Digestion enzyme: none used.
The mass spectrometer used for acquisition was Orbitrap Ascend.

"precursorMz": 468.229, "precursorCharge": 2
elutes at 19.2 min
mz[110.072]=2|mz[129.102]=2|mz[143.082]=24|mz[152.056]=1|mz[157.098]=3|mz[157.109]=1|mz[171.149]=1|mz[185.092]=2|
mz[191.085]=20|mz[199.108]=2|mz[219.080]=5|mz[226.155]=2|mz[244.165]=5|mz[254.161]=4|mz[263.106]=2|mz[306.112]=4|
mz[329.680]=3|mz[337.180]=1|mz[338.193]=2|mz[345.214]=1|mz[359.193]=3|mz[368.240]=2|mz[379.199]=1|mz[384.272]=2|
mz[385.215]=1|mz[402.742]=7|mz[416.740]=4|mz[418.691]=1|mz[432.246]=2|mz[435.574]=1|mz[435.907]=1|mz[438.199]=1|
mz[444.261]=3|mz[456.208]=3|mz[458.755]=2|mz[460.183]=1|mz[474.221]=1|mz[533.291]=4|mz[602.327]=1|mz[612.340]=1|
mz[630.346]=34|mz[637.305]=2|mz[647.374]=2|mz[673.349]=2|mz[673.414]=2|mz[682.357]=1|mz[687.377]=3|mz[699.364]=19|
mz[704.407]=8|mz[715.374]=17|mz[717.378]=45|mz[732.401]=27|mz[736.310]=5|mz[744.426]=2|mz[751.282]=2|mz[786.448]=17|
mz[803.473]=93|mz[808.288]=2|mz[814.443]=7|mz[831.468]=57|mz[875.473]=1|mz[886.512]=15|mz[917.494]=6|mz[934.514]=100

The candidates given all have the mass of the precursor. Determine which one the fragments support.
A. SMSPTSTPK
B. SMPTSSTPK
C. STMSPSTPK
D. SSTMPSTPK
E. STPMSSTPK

Answer: A
b and y ions matched in the spectrum: 9 for A, 6 for B, 3 for C, 3 for D and 3 for E.

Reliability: 0.99
Fragment ions:
| m/z | ion |
|---|---|
| 129.102 | y1-H2O |
| 191.085 | a2 |
| 219.080 | b2 |
| 226.155 | y2-H2O |
| 244.165 | y2 |
| 306.112 | b3 |
| 345.214 | y3 |
| 359.193 | y7++ |
| 432.246 | y4 |
| 533.291 | y5 |
| 612.340 | y6-H2O |
| 630.346 | y6 |
| 699.364 | y7-H2O |
| 717.378 | y7 |